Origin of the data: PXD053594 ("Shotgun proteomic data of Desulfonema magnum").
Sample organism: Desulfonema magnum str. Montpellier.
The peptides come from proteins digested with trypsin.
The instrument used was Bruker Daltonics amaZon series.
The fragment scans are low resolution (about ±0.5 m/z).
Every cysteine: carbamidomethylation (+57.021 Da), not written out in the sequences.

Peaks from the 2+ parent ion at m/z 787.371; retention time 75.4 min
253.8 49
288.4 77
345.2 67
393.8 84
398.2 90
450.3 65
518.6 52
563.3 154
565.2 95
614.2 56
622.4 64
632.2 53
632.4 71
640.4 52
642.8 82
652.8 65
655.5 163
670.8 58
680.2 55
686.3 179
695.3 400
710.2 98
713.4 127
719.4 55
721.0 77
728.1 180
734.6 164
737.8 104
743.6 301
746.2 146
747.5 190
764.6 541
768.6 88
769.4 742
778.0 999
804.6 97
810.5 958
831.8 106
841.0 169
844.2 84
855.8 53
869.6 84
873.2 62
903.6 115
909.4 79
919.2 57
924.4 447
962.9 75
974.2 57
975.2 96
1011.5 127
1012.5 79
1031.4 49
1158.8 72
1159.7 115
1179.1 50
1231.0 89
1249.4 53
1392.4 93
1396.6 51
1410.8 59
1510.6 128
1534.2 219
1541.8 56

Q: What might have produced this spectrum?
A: ALCAFSNPTTNSYK (99%)

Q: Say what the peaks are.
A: 345.2 [b3], 398.2 [b4-H2O], 563.3 [b5], 622.4 [a6], 632.4 [b6-H2O], 686.3 [y12-H2O++], 695.3 [y12++ or y6-H2O], 713.4 [y6], 778.0 [prec-H2O++], 810.5 [y7], 924.4 [y8], 1011.5 [y9], 1012.5 [y9 13C], 1159.7 [b11-H2O]

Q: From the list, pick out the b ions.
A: b3 and b5.

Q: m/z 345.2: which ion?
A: m/z 345.2 is assigned as b3, that is, the first 3 residues (ALC), charge 1+.